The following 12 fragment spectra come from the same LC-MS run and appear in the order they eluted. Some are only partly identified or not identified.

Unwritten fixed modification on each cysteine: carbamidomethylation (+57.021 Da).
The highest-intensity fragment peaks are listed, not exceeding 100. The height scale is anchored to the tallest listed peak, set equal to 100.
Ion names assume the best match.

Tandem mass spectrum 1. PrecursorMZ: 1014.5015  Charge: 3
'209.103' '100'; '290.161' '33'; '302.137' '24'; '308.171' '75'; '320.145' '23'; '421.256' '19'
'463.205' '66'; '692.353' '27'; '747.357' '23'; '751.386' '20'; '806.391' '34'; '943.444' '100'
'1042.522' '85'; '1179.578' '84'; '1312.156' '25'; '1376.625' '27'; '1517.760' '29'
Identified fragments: 692.353 -> y6, 806.391 -> y7, 943.444 -> y8, 1042.522 -> y9, 1179.578 -> y10, 1517.760 -> y13, 209.103 -> b2, 308.171 -> b3, 421.256 -> b4, 290.161 -> b3-H2O
Ranked matches: {"HAVIHNQTNGSTYTPLQHVHNGQGQFR": "90%"}

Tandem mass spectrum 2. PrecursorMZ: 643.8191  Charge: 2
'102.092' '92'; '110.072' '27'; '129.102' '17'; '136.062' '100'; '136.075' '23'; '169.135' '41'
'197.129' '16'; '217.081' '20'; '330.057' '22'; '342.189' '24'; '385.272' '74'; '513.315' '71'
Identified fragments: 513.315 -> y5, 217.081 -> b2
Ranked matches: {"TDEQNSVPALGR": "60%", "anything else": "40%"}

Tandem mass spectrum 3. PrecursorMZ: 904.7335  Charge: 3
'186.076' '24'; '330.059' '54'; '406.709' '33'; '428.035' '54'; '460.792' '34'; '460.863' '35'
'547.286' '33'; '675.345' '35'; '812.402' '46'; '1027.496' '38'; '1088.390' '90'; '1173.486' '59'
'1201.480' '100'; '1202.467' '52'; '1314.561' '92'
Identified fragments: 547.286 -> y5, 675.345 -> y6, 812.402 -> y7, 406.709 -> y7^2, 1027.496 -> y9, 1088.390 -> b8, 1201.480 -> b9, 1314.561 -> b10, 1173.486 -> a9
Ranked matches: {"LSDEERDY(+79.97)IIGGQESQHQTNNAK": "65%", "LS(+79.97)DEERDYIIGGQESQHQTNNAK": "25%"}

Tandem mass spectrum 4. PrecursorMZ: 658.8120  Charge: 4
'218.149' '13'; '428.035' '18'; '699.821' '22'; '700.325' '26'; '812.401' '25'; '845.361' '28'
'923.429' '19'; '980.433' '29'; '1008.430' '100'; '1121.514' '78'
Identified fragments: 218.149 -> y2, 812.401 -> y7, 699.821 -> y13^2, 845.361 -> b7, 1008.430 -> b8, 1121.514 -> b9, 923.429 -> y8-NH3, 980.433 -> a8, 700.325 -> y13^2 13C
Ranked matches: {"LSDEERDYIIGGQESQHQTNNAK": "90%"}

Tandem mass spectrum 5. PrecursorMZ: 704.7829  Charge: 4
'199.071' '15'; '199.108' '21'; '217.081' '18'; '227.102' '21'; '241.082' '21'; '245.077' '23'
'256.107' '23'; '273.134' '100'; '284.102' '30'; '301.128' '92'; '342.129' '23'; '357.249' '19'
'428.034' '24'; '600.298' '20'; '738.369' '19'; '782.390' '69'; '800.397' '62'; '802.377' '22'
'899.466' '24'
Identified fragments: 800.397 -> y7, 899.466 -> y8, 600.298 -> y10^2, 301.128 -> b2, 782.390 -> y7-H2O, 284.102 -> b2-NH3, 273.134 -> a2, 199.071 -> int(SE-H2O), 199.108 -> int(PE-CO), 217.081 -> int(SE), 227.102 -> int(PE), 245.077 -> int(ED), 342.129 -> int(PED)
Ranked matches: {"NWSETSDS(+79.97)PEDSSDYHVTTSQHAR": "30%", "NWSETSDSPEDS(+79.97)SDYHVTTSQHAR": "5%", "NWSETS(+79.97)DSPEDSSDYHVTTSQHAR": "5%", "NWS(+79.97)ETSDSPEDSSDYHVTTSQHAR": "5%", "anything else": "55%"}

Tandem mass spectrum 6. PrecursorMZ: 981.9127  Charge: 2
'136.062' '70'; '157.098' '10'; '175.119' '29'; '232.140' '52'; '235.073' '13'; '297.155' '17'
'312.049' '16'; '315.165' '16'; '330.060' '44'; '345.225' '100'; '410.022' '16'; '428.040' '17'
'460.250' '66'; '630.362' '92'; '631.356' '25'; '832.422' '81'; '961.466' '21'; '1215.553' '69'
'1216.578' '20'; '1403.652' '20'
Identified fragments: 175.119 -> y1, 232.140 -> y2, 345.225 -> y3, 460.250 -> y4, 630.362 -> y6, 832.422 -> y8, 961.466 -> y9, 315.165 -> b3, 1215.553 -> y12-H3PO4, 1403.652 -> y14-H3PO4, 297.155 -> b3-H2O, 235.073 -> int(SM(+15.99))
Ranked matches: {"LNSM(+15.99)STGS(+79.97)QESDGIDLGR": "95%"}

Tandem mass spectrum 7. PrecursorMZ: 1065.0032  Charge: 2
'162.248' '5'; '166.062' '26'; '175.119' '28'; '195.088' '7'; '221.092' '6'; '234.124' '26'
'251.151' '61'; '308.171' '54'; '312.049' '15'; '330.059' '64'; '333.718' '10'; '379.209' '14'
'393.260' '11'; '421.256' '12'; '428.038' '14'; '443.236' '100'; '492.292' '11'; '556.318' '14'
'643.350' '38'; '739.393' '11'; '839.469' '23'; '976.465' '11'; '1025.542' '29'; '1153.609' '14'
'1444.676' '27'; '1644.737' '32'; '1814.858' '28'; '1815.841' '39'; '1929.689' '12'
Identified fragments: 175.119 -> y1, 443.236 -> y4, 556.318 -> y5, 643.350 -> y6, 251.151 -> b2, 308.171 -> b3, 421.256 -> b4, 492.292 -> b5, 1644.737 -> y15-CH4SO, 1814.858 -> y17-CH4SO, 393.260 -> a4, 195.088 -> int(HG), 379.209 -> int(HGLA)
Ranked matches: {"IHGLAECM(+15.99)QGEMISLPGNR": "70%", "IHGLAECMQGEM(+15.99)ISLPGNR": "20%"}

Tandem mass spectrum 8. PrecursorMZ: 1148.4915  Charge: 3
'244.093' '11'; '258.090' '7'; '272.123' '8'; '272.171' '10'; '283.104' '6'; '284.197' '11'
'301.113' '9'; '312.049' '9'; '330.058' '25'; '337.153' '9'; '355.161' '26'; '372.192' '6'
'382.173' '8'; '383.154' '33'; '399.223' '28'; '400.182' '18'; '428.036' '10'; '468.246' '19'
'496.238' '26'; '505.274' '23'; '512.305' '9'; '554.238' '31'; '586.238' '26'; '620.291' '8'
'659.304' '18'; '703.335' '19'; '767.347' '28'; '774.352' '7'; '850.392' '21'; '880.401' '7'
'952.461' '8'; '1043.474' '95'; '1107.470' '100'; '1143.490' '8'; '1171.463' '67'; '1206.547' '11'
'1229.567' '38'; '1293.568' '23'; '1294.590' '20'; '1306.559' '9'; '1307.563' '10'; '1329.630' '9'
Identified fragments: 272.171 -> y2, 620.291 -> y5, 767.347 -> y6, 1171.463 -> y9, 586.238 -> y9^2, 244.093 -> b2, 301.113 -> b3, 400.182 -> b4, 1107.470 -> y9-CH4SO, 554.238 -> y9-CH4SO^2, 283.104 -> b3-H2O, 382.173 -> b4-H2O, 383.154 -> b4-NH3, 496.238 -> b5-NH3, 659.304 -> b6-NH3, 1329.630 -> b12-NH3, 272.123 -> int(DGV)
Ranked matches: {"QDGVIYFPHTTSCGTATAVS(+79.97)VPCM(+15.99)FSNM(+15.99)PR": "40%", "QDGVIYFPHTTSCGTAT(+79.97)AVSVPCM(+15.99)FSNM(+15.99)PR": "5%", "anything else": "55%"}

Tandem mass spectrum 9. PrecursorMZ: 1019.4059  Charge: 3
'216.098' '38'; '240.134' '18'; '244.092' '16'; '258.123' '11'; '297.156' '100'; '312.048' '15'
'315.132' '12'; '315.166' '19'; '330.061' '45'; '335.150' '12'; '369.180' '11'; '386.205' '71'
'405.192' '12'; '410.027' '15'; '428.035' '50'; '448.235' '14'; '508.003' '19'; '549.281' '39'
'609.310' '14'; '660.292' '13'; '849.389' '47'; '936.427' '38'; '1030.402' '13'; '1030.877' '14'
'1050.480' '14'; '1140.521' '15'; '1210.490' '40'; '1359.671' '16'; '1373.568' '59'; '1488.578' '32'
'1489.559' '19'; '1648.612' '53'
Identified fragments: none made
Ranked matches: unknown

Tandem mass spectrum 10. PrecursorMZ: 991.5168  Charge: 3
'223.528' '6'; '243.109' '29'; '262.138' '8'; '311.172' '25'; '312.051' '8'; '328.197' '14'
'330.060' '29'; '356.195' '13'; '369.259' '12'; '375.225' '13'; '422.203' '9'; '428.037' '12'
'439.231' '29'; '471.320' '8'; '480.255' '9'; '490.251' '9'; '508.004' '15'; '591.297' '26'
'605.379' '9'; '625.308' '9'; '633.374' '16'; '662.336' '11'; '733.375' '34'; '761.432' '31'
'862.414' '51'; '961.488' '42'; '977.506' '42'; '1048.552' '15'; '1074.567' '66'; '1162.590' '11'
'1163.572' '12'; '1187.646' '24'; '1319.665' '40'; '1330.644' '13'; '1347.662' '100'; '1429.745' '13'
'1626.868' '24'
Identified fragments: 262.138 -> y2, 375.225 -> y3, 490.251 -> y4, 591.297 -> y5, 662.336 -> y6, 733.375 -> y7, 862.414 -> y8, 961.488 -> y9, 1074.567 -> y10, 1187.646 -> y11, 1429.745 -> y13, 369.259 -> b3, 633.374 -> b5, 761.432 -> b6, 977.506 -> b8, 1048.552 -> b9, 1162.590 -> b10, 1347.662 -> b12, 480.255 -> b8-H2O^2, 1330.644 -> b12-NH3, 605.379 -> a5, 1319.665 -> a12, 243.109 -> int(NQ), 311.172 -> int(PVN), 356.195 -> int(NQI), 439.231 -> int(QPVN)
Ranked matches: {"RLVTYQTDANGQPVNQILVEAATDIDK": "99%"}

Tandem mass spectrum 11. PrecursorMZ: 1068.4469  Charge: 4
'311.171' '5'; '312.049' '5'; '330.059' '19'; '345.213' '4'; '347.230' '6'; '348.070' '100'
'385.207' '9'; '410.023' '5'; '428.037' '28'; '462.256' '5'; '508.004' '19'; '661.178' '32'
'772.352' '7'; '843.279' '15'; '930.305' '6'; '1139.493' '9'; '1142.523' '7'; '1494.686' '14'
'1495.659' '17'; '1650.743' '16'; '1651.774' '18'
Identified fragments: none made
Ranked matches: no confident match

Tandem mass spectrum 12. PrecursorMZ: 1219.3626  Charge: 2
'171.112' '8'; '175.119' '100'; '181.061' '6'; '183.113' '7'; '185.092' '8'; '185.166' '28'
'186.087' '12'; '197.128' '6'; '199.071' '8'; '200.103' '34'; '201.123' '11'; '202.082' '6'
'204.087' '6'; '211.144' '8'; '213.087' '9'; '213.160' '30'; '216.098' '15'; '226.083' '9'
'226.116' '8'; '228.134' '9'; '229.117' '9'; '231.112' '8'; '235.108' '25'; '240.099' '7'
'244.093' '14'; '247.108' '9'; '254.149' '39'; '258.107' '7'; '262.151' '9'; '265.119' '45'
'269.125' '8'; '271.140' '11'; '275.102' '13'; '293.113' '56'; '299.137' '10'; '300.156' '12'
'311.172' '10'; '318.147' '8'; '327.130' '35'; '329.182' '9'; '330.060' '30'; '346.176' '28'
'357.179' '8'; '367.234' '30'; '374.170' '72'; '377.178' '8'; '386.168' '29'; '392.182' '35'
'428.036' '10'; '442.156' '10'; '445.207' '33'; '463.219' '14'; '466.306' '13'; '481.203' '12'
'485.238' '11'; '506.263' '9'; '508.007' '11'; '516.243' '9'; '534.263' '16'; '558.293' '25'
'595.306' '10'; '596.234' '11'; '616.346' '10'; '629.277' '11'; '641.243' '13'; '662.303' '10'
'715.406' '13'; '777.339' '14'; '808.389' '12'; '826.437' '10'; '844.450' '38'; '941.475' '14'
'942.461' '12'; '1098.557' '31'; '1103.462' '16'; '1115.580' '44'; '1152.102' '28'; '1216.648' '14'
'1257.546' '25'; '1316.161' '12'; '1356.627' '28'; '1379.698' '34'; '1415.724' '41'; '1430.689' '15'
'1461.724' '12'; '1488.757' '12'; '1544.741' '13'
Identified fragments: none made
Ranked matches: none found

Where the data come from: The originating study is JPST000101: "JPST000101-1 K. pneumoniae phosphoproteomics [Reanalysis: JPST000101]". Sample origin: Klebsiella pneumoniae. Phosphoproteomics of bacteria using a phosphopeptide enrichment protocol designed to identify over 1000 phosphopeptides from a single bacterial sample, used to define serine/threonine phosphorylation motifs. Sample details: extract: phosphopeptide enrichment. The proteins had been digested by trypsin. Measurements were performed with TripleTOF 5600 as the instrument.